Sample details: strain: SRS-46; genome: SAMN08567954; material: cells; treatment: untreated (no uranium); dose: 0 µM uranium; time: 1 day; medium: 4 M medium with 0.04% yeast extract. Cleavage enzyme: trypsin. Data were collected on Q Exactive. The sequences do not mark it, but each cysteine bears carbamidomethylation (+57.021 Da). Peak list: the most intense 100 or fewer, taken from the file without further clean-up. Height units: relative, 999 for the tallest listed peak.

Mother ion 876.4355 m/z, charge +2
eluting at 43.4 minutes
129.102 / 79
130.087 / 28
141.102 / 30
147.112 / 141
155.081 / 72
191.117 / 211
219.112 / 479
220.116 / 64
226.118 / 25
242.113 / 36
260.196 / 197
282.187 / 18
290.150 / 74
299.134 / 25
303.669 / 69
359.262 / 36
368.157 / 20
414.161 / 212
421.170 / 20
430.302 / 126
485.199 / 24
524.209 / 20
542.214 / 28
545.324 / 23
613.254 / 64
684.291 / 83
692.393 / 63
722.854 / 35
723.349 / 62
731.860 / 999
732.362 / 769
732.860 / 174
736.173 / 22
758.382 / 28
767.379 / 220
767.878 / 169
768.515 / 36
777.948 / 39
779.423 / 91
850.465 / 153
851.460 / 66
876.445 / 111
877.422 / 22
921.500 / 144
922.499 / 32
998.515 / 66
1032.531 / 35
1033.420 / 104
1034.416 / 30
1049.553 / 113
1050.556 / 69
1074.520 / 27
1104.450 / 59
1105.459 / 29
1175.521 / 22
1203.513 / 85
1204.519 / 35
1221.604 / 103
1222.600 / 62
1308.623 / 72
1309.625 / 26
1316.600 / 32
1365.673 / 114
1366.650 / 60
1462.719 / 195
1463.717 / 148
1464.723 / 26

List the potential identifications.
#1 AFAPGSGDQAASFDAVLK, 0.99

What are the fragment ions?
129.10 (y1-H2O), 130.09 (y1-NH3), 147.11 (y1), 155.08 (internal PG), 191.12 (a2), 219.11 (b2), 220.12 (b2 isotope), 226.12 (internal APG), 242.11 (internal PGS), 260.20 (y2), 290.15 (b3), 299.13 (internal PGSG), 359.26 (y3), 414.16 (internal PGSGD), 421.17 (internal ASFD), 430.30 (y4), 545.32 (y5), 692.39 (y6), 722.85 (y15-H2O++), 723.35 (y15-NH3++), 731.86 (y15++), 732.36 (y15++ isotope), 732.86 (y15++ 2nd isotope), 758.38 (y16-H2O++), 767.38 (y16++), 767.88 (y16++ isotope), 779.42 (y7), 850.47 (y8), 921.50 (y9), 922.50 (y9 isotope), 1032.53 (y10-NH3), 1049.55 (y10), 1050.56 (y10 isotope), 1221.60 (y12), 1222.60 (y12 isotope), 1308.62 (y13), 1309.63 (y13 isotope), 1365.67 (y14), 1462.72 (y15), 1463.72 (y15 isotope), 1464.72 (y15 2nd isotope)